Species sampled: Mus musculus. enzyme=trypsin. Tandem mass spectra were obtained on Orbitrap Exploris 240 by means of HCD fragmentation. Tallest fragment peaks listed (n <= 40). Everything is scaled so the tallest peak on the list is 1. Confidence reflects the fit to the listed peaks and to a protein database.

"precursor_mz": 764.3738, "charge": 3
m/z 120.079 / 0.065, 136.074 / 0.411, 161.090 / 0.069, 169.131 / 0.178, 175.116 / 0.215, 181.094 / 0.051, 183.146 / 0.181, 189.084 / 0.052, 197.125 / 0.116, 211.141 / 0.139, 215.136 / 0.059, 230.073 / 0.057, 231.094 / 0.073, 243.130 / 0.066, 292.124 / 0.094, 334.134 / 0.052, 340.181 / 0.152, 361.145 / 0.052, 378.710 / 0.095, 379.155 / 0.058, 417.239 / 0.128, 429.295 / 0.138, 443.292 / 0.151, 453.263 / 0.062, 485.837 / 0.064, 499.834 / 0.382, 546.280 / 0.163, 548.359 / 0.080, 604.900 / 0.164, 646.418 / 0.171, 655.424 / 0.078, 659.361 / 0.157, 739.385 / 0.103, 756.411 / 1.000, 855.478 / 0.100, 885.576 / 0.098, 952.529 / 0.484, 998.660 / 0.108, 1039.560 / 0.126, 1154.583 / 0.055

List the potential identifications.
TSYQSLTELNDSPVPLELER
Probability: 0.99
Runners-up: none

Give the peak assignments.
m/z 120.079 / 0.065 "?", 136.074 / 0.411 "immonium Y", 161.090 / 0.069 "a2", 169.131 / 0.178 "int. PV-CO", 175.116 / 0.215 "y1", 181.094 / 0.051 "?", 183.146 / 0.181 "int. PL-CO", 189.084 / 0.052 "b2", 197.125 / 0.116 "int. PV", 211.141 / 0.139 "int. PL", 215.136 / 0.059 "int. LT", 230.073 / 0.057 "int. ND", 231.094 / 0.073 "int. TE", 243.130 / 0.066 "int. EL", 292.124 / 0.094 "int. YQ", 334.134 / 0.052 "b3-H2O", 340.181 / 0.152 "int. PLE", 361.145 / 0.052 "int. SYQ-H2O", 378.710 / 0.095 "y6++", 379.155 / 0.058 "int. SYQ", 417.239 / 0.128 "y3", 429.295 / 0.138 "?", 443.292 / 0.151 "?", 453.263 / 0.062 "int. PLEL", 485.837 / 0.064 "?", 499.834 / 0.382 "?", 546.280 / 0.163 "y4", 548.359 / 0.080 "?", 604.900 / 0.164 "?", 646.418 / 0.171 "?", 655.424 / 0.078 "?", 659.361 / 0.157 "y5", 739.385 / 0.103 "y6-NH3", 756.411 / 1.000 "y6", 855.478 / 0.100 "y7", 885.576 / 0.098 "?", 952.529 / 0.484 "y8", 998.660 / 0.108 "?", 1039.560 / 0.126 "y9", 1154.583 / 0.055 "y10"

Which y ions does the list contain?
y1, y3, y4, y5, y6, y7, y8, y9 and y10.

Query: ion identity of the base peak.
Ion: y6. m/z: 756.411. Corresponds to the last 6 residues (PLELER), charge 1+.